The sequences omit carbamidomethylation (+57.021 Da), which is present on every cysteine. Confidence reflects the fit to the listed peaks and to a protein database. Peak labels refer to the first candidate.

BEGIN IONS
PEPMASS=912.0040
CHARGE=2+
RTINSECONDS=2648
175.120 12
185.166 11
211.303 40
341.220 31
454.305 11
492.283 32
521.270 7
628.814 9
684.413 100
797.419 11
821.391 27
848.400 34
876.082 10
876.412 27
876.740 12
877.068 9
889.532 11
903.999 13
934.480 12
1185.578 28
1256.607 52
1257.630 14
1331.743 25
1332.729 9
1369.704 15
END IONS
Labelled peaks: 175.120 = y1 | 185.166 = a2 | 341.220 = b3 | 454.305 = b4 | 521.270 = y5 | 628.814 = y11++ | 797.419 = y14-NH3++ | 821.391 = y7 | 889.532 = b8 | 934.480 = y8 | 1185.578 = y10 | 1369.704 = y12
Proposed peptide: LVQLIANHLHYTGSTR
P(correct): 0.99
Modifications: none
Monoisotopic mass: 1821.9850 Da
Matched intensity: 33%
Backbone bonds with an ion: 8 of 15
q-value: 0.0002
From protein: Glutamate synthase [NADPH] large chain (gltB, Q57A29)
Position in protein: 1528-1543
Protein's organism: Brucella abortus
Stretches of unproven order: L1-Q3, N7-H8, H10-Y11, T12-T15

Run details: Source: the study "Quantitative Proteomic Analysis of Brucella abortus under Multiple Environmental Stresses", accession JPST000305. Material from Brucella abortus was analysed. Experimental condition: strain: 104-M; material: cells. Proteins were subjected to digestion with trypsin. The instrument in this experiment was Q Exactive.